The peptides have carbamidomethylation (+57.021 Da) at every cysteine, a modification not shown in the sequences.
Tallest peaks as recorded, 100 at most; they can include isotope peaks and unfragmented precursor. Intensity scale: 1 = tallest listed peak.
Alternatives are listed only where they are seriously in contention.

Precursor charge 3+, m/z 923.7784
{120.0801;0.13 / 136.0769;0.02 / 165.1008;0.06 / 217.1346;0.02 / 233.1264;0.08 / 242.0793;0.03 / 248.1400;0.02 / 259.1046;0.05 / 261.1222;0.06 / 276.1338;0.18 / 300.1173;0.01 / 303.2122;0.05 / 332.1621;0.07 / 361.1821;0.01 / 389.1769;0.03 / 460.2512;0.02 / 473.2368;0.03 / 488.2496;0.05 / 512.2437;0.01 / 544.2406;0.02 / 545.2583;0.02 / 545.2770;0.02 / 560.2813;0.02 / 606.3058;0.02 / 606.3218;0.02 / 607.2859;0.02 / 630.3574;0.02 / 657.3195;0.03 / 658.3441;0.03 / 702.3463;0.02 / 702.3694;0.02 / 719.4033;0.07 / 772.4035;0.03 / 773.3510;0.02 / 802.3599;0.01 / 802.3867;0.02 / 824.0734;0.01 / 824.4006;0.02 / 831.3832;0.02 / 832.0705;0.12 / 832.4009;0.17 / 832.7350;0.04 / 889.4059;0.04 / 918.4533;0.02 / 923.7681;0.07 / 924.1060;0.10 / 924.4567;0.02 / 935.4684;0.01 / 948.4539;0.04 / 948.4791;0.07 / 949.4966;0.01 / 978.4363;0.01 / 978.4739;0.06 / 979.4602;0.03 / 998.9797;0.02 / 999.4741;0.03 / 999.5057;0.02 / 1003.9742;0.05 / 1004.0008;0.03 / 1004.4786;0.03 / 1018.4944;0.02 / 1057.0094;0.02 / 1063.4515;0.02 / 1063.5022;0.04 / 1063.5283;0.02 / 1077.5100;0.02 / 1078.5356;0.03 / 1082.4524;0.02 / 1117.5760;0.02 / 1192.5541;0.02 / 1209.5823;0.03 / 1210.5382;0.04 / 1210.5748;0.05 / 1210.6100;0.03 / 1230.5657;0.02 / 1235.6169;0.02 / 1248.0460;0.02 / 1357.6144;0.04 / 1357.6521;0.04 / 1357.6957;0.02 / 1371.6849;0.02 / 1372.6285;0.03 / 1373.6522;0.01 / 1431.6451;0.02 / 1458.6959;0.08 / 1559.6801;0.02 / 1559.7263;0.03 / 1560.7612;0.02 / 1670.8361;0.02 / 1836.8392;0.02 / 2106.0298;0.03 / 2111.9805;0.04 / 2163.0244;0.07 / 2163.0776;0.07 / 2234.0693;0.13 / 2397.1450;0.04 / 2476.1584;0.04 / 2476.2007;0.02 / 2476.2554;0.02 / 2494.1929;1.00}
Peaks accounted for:
m/z 2494.1929: y22
m/z 276.1338: b2
m/z 832.4009: y22+++ isotope
m/z 2234.0693: y20
m/z 120.0801: immonium F
m/z 832.0705: y22+++
m/z 1458.6959: y12
m/z 233.1264: int PY-CO
m/z 948.4791: y8
m/z 719.4033: y6
m/z 2163.0244: y19
m/z 332.1621: int PYA
m/z 261.1222: int PY
m/z 259.1046: b2-NH3
m/z 1003.9742: y17++
m/z 1210.5748: b11
m/z 303.2122: y2
m/z 488.2496: y4-NH3
m/z 2397.1450: y21
m/z 832.7350: y22+++ 2nd isotope
m/z 2476.1584: y22-H2O
m/z 1063.5022: y9
m/z 1357.6521: y11
m/z 1004.4786: y17++ isotope
m/z 1559.7263: b14
m/z 2106.0298: y18
m/z 1836.8392: y15
m/z 606.3218: y5
m/z 702.3694: y6-NH3
m/z 1192.5541: y10-H2O
m/z 607.2859: b5
m/z 802.3867: b8-H2O
m/z 136.0769: immonium Y
m/z 248.1400: a2
Leading candidate: FQPYAGVGINYTTFFDNDLTSDRK (very high)
Formula: C126H181N31O40 | Theoretical neutral mass: 2768.3082 Da | Precursor error: +1.9 ppm | Explained intensity: 63% | Source protein: Outer membrane beta-barrel protein (YA0595_03605, A0AAW4DSW7) | Location: 129-152 | Observed mass: 2768.313 Da

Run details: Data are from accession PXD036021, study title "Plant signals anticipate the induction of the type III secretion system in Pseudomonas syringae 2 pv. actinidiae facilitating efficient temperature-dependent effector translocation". The sample was taken from Pseudomonas syringae. Sample details: material: culture supernatant (secretome); medium: hrp-inducing minimal medium (HIM). The proteins were cleaved with trypsin. The experiment used TripleTOF 5600 as its mass spectrometer.